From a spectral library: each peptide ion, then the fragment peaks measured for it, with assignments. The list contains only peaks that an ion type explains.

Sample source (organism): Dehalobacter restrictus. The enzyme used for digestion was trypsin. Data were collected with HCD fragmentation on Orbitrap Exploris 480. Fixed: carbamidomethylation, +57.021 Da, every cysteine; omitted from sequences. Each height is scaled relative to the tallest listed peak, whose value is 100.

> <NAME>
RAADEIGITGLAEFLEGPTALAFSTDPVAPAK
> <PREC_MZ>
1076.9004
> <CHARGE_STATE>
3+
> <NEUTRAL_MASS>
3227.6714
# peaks
120.081(49) [imm. F]
200.140(18) [y2-H2O]
201.087(27) [internal AE]
256.130(17) [internal GPT]
270.146(26) [internal PTA]
314.171(21) [internal LAE]
315.203(100) [y3]
386.240(42) [y4]
414.208(21) [b4]
483.754(30) [b10-H2O^2]
543.250(21) [b5]
582.360(100) [y6]
584.820(25) [b12^2]
640.333(22) [b13-H2O^2]
656.337(21) [b6]
697.386(21) [y7]
798.440(29) [y8]
826.441(43) [b8]
885.471(66) [y9]
927.484(28) [b9]
984.513(44) [b10]
1032.536(76) [y10]
1097.598(36) [b11]
1103.574(90) [y11]
1168.635(19) [b12]
1216.660(49) [y12]
1297.673(68) [b13]
1444.740(32) [b14]
1485.800(35) [y15]
1542.811(26) [y16]
1557.819(20) [b15]
1686.879(36) [b16]
1743.899(24) [b17]
ID confidence: confident, 99%

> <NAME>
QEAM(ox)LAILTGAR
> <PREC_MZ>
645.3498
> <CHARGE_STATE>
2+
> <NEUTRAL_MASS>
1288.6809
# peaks
175.119(27) [y1]
187.144(12) [internal LT-CO]
215.139(13) [internal LT]
230.114(20) [a2]
240.098(19) [b2-H2O]
241.082(11) [b2-NH3]
258.109(20) [b2]
303.178(12) [y3]
312.119(24) [b3-NH3]
329.146(13) [b3]
404.226(23) [y4]
459.154(53) [b4-NH3]
517.309(53) [y5]
572.239(13) [b5-NH3]
630.393(68) [y6]
636.343(51) [p-H2O^2]
701.430(100) [y7]
814.514(58) [y8]
897.552(21) [y9-CH4SO]
961.551(10) [y9]
968.589(50) [y10-CH4SO]
1032.588(18) [y10]
ID confidence: confident, 99%